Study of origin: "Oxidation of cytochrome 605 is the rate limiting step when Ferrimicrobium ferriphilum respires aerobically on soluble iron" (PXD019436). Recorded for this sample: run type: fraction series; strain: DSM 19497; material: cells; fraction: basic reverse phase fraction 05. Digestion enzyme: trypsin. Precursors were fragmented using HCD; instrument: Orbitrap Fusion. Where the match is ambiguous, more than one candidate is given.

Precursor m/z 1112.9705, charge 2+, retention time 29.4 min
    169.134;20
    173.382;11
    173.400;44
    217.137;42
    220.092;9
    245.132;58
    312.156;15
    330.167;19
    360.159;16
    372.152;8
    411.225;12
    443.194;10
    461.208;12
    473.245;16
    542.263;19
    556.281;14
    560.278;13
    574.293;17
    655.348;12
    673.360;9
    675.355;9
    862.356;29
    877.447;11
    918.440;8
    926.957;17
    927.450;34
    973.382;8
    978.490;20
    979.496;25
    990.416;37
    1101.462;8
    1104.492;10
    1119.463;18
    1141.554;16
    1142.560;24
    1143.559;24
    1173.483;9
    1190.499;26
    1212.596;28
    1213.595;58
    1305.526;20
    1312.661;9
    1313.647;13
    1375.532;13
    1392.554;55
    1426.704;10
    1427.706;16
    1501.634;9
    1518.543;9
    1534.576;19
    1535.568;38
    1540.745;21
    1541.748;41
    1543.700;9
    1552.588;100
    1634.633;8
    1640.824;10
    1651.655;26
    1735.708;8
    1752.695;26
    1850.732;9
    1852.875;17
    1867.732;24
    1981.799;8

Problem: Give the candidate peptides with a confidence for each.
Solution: LMIDTVC[Carbamidomethyl]SDAEGAHTSETSSN
How sure: 99%
Could also be: none

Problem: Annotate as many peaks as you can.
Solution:
ion	m/z
a2	217.137
y2	220.092
b2	245.132
internal IDT-H2O	312.156
internal IDT	330.167
internal MID	360.159
internal MIDT	461.208
b4	473.245
b5-H2O	556.281
b5	574.293
b6-H2O	655.348
b6	673.360
y8	862.356
y10-NH3	973.382
y10	990.416
y11	1119.463
y12	1190.499
y13	1305.526
y14-NH3	1375.532
y14	1392.554
y15-H2O	1534.576
y15-NH3	1535.568
y15	1552.588
y16-NH3	1634.633
y16	1651.655
y17	1752.695
y18	1867.732

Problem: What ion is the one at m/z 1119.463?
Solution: That's y11 at m/z 1119.463, in other words the last 11 residues (EGAHTSETSSN), charge 1+.

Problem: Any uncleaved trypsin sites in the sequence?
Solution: No, none.

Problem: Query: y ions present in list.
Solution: y2, y8, y10, y11, y12, y13, y14, y15, y16, y17 and y18.

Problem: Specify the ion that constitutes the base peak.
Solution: m/z 1552.588 is y15: the last 15 residues (CSDAEGAHTSETSSN), charge 1+.